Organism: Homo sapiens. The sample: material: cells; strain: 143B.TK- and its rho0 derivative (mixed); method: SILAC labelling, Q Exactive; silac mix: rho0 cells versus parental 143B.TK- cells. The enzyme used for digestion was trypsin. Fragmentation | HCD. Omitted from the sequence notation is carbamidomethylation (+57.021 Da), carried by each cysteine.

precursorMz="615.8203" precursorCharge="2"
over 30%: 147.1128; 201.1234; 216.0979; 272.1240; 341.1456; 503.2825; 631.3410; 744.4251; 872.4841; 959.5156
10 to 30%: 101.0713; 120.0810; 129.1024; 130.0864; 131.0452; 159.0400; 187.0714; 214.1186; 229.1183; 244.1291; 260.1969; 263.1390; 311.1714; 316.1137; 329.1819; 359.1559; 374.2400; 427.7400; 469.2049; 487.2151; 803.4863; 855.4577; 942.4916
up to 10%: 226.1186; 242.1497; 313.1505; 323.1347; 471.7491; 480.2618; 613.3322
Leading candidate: [Carbamyl]-DLSQLQENLK (confidence 99%)
Chemical formula: C51H87N15O20
Calculated monoisotopic mass: 1229.6252 Da
Precursor mass error: +0.7 ppm
Intensity explained: 87%
Backbone bonds with an ion: 9 of 9
Measured neutral mass: 1229.626 Da
Peak annotations:
- Imm-Q, 101.0713
- y1-H2O, 129.1024
- y1-NH3, 130.0864
- a1, 131.0452
- y1, 147.1128
- b1, 159.0400
- internal LS, 201.1234
- internal SQ, 216.0979
- internal QL, 242.1497
- a2, 244.1291
- y2, 260.1969
- b2, 272.1240
- internal LSQ-H2O, 311.1714
- internal LSQ, 329.1819
- b3-H2O, 341.1456
- b3, 359.1559
- y3, 374.2400
- y7-H2O²⁺, 427.7400
- b4-H2O, 469.2049
- y8-NH3²⁺, 471.7491
- y8²⁺, 480.2618
- b4, 487.2151
- y4, 503.2825
- y5-H2O, 613.3322
- y5, 631.3410
- y6, 744.4251
- y7-NH3, 855.4577
- y7, 872.4841
- y8-NH3, 942.4916
- y8, 959.5156